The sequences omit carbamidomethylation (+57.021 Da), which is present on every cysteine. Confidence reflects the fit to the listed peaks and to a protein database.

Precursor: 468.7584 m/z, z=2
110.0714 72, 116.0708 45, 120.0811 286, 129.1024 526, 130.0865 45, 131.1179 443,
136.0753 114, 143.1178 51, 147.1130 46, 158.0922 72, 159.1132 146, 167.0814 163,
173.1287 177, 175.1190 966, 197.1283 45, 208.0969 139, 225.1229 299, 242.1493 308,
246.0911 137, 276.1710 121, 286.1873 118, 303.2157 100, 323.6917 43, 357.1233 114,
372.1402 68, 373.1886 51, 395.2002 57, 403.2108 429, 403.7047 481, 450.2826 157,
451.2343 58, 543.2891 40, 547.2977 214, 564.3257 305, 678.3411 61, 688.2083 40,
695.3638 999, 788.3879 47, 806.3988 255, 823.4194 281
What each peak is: 175.1190 -> y1; 303.2157 -> y2; 450.2826 -> y3; 564.3257 -> y4; 695.3638 -> y5; 823.4194 -> y6; 242.1493 -> b2; 373.1886 -> b3; 158.0922 -> y1-NH3; 286.1873 -> y2-NH3; 547.2977 -> y4-NH3; 678.3411 -> y5-NH3; 806.3988 -> y6-NH3; 403.7047 -> y6-NH3 2+; 225.1229 -> b2-NH3; 246.0911 -> int. MN; 276.1710 -> int. FK; 120.0811 -> Imm-F
Possible peptides:
  IQMNFKR (0.99)
Theoretical neutral mass: 935.5011 Da | Error: +1.2 ppm | Precursor neutral mass: 935.502 Da

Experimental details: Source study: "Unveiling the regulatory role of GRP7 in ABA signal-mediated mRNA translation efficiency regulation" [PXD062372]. Sampled organism(s): Arabidopsis thaliana. Conditions of this sample: material: seedlings, 3 days old; strain: Col-0; genotype: pACTIN2::FLAG-eL18y transgenic; extract: anti-FLAG immunoprecipitate; method: in-gel digest, nanoLC-MS/MS Q Exactive. Protein digestion was performed with trypsin. Ion dissociation was performed by HCD.